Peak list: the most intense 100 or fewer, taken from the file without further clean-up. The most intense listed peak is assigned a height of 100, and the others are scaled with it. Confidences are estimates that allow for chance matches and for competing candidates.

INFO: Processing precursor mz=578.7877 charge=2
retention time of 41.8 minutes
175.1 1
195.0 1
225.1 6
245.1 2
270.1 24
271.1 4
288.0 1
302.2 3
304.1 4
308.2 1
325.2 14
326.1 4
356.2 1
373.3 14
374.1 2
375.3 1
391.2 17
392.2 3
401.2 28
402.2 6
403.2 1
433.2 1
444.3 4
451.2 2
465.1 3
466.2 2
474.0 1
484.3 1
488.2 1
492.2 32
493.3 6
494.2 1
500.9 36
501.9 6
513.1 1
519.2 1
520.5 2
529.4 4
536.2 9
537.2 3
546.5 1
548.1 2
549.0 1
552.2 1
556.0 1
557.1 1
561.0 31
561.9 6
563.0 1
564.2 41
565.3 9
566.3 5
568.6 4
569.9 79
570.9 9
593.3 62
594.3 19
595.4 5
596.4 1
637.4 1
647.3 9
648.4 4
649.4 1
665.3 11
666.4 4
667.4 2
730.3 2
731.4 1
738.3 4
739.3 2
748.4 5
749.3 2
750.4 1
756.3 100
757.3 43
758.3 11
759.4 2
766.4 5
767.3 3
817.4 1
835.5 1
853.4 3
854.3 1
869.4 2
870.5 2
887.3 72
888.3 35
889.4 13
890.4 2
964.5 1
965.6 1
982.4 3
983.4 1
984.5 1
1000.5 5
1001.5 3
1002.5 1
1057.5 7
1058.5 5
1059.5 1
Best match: VGIMYTTSER (secure)
Mods: none
Elemental formula: C49H81N13O17S
Monoisotopic mass: 1155.5594 Da
Precursor mass error: +1.2 ppm
Bonds covered: 8 of 9
Observed mass: 1155.561 Da
Stretches of unproven order: E9-R10
Ions assigned: y6 (756.3), prec-18^2 (569.9), y7 (887.3), y5 (593.3), y6 isotope (757.3), b5 (564.2), y8^2 (500.9), y7 isotope (888.3), y4 (492.2), b4 (401.2), b3 (270.1), y5 isotope (594.3), y3 (391.2), a4 (373.3), b6 (665.3), a5 (536.2), b5 isotope (565.3), b6-18 (647.3), y9 (1057.5), y4 isotope (493.3), b4 isotope (402.2), b7 (766.4), b7-18 (748.4), y8 (1000.5), y9 isotope (1058.5), b6 isotope (666.4), b6-18 isotope (648.4), y2 (304.1), y7^2 (444.3), y8 isotope (1001.5), b8 (853.4), b7 isotope (767.3), y3 isotope (392.2), b7-18 isotope (749.3), b8 isotope (854.3)

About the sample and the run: The study's record names Streptococcus agalactiae FSL S3-026 and Streptococcus dysgalactiae subsp. equisimilis SK1249. Proteins were cut into peptides with trypsin. Low-resolution MS/MS; allow 0.5 m/z on fragment masses.